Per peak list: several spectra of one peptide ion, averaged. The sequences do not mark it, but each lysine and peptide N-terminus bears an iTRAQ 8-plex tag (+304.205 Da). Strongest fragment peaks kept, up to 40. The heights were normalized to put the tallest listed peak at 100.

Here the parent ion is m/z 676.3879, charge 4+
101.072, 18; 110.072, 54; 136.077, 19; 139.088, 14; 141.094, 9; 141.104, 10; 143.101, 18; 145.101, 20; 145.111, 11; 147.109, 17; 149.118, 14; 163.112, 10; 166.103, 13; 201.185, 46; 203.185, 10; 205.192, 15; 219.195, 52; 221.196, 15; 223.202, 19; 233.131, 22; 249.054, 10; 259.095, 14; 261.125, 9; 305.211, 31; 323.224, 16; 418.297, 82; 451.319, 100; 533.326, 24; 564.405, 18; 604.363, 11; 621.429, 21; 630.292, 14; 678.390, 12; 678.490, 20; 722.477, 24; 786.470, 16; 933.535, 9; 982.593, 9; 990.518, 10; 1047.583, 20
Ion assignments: 451.32 -> y1+ +K, 564.41 -> y2+ +L, 418.30 -> b1+ +I, 533.33 -> b2+ +D, 604.36 -> b3+ +A, 990.52 -> b8+, 101.07 -> Imm-Q, 110.07 -> Imm-H, 305.21 -> whole tag
Likeliest peptide: IDAQGGSGIQTVTDLHQLLK
Estimated probability: 90%
Modified residues: only the fixed ones; Cleavages seen: 6 of 19; Protein match: Fructose-6-phosphate aldolase 1 (fsaA, P78055); Species: Escherichia coli; Residues the ladder does not order: Q4-G8, I9-L18

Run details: The specimen is from Escherichia coli. MS/MS fragmentation: HCD.